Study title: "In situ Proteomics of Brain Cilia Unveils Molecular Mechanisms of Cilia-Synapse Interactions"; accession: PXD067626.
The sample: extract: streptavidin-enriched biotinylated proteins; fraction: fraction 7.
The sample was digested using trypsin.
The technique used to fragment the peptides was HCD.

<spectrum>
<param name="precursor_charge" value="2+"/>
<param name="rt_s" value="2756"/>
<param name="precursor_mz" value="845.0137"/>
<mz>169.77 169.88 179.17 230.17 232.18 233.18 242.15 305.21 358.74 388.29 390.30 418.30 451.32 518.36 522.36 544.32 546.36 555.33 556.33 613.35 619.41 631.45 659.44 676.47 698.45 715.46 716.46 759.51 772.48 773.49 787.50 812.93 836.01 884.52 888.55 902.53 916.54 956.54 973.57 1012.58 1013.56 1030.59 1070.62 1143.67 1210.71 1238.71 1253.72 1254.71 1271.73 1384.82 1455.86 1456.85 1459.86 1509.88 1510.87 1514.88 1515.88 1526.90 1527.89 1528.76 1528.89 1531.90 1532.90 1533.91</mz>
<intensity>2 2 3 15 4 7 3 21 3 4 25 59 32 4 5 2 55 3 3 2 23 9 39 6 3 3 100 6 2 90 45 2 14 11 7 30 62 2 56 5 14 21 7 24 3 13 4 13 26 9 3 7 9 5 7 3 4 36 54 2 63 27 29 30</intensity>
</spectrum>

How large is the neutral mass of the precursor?
That works out to 1688.013 Da: (m/z − 1.00728) × 2.

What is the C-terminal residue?
K, that is, lysine.

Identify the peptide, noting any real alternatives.
(+304.21)-IQLQEGPPAK(+304.21)
Match confidence: 99%

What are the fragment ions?
internal-QL = 242.15 | whole tag = 305.21 | a1 = 390.30 | b1 = 418.30 | y1 = 451.32 | a2 = 518.36 | y2 = 522.36 | b2 = 546.36 | y3 = 619.41 | a3 = 631.45 | b3 = 659.44 | y4-H2O = 698.45 | y4 = 716.46 | a4 = 759.51 | y5 = 773.49 | b4 = 787.50 | precursor-H2O(2+) = 836.01 | y6-H2O = 884.52 | a5 = 888.55 | y6 = 902.53 | b5 = 916.54 | b6-NH3 = 956.54 | b6 = 973.57 | y7-H2O = 1012.58 | y7-NH3 = 1013.56 | y7 = 1030.59 | b7 = 1070.62 | y8 = 1143.67 | a9 = 1210.71 | b9 = 1238.71 | y9-H2O = 1253.72 | y9-NH3 = 1254.71 | y9 = 1271.73

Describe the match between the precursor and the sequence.
The error is +0.6 ppm relative to the theoretical m/z of 845.0132.

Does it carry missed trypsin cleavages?
Zero.